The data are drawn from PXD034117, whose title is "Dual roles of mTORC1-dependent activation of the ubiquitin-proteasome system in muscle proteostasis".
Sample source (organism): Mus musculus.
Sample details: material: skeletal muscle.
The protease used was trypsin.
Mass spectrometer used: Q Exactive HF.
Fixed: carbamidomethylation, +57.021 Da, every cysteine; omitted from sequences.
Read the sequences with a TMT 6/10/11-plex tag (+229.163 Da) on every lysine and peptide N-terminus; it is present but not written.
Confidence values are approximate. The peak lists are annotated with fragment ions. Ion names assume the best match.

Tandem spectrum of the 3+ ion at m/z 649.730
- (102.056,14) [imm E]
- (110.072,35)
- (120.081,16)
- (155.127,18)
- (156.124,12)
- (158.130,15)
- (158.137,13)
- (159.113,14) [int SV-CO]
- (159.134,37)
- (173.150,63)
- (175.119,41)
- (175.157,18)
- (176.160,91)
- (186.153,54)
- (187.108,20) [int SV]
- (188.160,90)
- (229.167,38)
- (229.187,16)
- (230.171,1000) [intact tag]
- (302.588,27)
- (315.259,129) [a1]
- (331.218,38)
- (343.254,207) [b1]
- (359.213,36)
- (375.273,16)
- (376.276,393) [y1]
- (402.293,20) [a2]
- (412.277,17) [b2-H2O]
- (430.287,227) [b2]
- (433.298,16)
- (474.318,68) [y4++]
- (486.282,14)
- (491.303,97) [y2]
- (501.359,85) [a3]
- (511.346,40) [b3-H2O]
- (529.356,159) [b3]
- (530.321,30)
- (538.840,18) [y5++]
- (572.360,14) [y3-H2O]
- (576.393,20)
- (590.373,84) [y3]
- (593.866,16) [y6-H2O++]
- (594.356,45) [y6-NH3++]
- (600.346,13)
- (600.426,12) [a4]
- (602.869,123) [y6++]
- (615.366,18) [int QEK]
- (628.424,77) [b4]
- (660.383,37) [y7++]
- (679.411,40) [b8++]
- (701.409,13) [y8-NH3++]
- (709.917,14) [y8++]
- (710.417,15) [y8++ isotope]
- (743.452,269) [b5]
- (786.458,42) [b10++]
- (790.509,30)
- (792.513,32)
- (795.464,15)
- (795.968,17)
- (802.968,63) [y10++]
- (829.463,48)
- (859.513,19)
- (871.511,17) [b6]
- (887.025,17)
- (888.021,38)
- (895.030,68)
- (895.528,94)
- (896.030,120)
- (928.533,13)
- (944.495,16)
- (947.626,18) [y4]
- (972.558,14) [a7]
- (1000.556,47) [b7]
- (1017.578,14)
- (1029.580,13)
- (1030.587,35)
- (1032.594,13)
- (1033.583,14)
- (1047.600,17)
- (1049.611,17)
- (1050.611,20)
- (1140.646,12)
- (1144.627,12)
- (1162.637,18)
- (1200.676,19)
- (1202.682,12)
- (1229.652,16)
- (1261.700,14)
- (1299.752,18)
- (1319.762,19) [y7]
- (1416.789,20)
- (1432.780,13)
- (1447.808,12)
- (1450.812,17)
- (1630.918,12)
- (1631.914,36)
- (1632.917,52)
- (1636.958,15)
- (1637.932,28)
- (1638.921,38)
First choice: LSVVDQEKVDK (0.99)
Modifications: only the fixed ones
Calculated mass: 1946.1657 Da
Matched intensity: 66%
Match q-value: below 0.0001
Protein match: Beta-enolase (Eno3, P21550)
Residues: 82-92
Measured neutral mass: 1946.168 Da
Residues the ladder does not order: none